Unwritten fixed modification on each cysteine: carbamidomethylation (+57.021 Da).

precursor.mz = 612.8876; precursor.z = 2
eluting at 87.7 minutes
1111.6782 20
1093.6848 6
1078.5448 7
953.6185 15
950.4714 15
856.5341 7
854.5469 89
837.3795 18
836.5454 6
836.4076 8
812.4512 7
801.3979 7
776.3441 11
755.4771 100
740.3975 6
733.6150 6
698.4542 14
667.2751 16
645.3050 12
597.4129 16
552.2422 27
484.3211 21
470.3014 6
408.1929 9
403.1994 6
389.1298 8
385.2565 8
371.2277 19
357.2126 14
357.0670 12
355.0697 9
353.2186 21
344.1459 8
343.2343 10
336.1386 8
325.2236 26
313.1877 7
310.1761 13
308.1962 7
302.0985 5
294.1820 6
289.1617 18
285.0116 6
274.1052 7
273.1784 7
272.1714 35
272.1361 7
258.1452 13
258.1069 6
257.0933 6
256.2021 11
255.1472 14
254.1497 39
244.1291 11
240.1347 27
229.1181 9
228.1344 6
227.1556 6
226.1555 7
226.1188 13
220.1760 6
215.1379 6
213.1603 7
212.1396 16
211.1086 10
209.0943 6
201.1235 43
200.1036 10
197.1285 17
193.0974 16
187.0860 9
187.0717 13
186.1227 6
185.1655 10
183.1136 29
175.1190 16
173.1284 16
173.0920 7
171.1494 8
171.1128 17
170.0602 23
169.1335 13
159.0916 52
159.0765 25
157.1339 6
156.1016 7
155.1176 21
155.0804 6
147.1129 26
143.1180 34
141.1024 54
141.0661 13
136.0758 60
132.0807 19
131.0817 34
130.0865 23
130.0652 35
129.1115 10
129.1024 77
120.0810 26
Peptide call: IGTVVGTLVIPR [near certain]
PTMs: none
Chemical formula: C56H101N15O15
Precursor error: +0.4 ppm
Explained intensity: 33%
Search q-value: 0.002
Observed mass: 1223.761 Da
Order not fixed by the main ion series: T3-V4
Marked peaks: y7 at 755.4771; y8 at 854.5469; b3-H2O at 254.1497; y2 at 272.1714; a2 at 143.1180; internal GTV-H2O at 240.1347; y4 at 484.3211; b4-H2O at 353.2186; y11 at 1111.6782; b4 at 371.2277; b2 at 171.1128; y1 at 175.1190; y5 at 597.4129; b10 at 953.6185; y2-NH3 at 255.1472; internal GTVV at 357.2126; y6 at 698.4542; internal GTV at 258.1452; a4 at 343.2343; y3 at 385.2565; b5 at 470.3014; y8-H2O at 836.5454; y11-H2O at 1093.6848

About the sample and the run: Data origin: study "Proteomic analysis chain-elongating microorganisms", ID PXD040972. A chain-elongating enrichment culture dominated by Clostridium kluyveri was grown in batch bioreactors with ethanol as the only substrate (or with added acetate or butyrate) to test whether the catabolic stoichiometry shifts, for example to direct ethanol-to-hexanoate conversion. Whole-cell shotgun proteomics compared biomass from the inoculum with samples taken at the start of later metabolic phases of the ethanol-only batch, each injected in technical replicate. Enzyme used for proteolysis: trypsin. These are HCD spectra acquired on Q Exactive.